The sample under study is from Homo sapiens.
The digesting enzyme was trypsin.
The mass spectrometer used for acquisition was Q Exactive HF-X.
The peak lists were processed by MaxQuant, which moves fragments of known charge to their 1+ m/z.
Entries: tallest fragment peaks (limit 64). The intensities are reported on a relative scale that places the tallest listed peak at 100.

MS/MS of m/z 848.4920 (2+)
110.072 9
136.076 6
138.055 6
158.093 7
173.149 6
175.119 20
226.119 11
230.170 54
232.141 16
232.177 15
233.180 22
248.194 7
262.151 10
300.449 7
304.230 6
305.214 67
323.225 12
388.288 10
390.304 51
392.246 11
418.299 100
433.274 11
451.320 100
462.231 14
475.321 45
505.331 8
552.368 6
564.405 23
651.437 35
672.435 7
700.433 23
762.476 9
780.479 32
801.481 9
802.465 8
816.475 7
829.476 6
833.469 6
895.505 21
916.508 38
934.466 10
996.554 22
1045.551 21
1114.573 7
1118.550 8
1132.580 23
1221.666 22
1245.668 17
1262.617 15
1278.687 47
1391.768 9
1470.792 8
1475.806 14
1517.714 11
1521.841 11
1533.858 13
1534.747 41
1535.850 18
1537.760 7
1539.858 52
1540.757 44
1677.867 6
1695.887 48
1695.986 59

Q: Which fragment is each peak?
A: 451.32 (y1 +K[+304.2071]), 564.41 (y2 +I), 651.44 (y3 +S), 780.48 (y4 +E), 895.51 (y5 +D), 996.55 (y6 +T), 1221.67 (y8 +PQ), 1278.69 (y9 +G), 418.30 (b1 +[+304.2071]-L), 475.32 (b2 +G), 700.43 (b4 +PQ), 801.48 (b5 +T), 916.51 (b6 +D), 1045.55 (b7 +E), 1132.58 (b8 +S), 1245.67 (b9 +I), 762.48 (y4-H2O), 1114.57 (b8-H2O), 390.30 (a1), 672.44 (a4), 1695.99 (prec), 226.12 (int(PQ)), 305.21 (whole tag)

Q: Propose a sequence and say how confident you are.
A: [+304.2071]-LGPQTDESIK[+304.2071] - confident

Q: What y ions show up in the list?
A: y1, y2, y3, y4, y5, y6, y8 and y9.

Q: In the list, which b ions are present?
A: b1, b2, b4, b5, b6, b7, b8 and b9.

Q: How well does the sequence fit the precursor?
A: m/z (calc) = 848.4923; error = -0.3 ppm.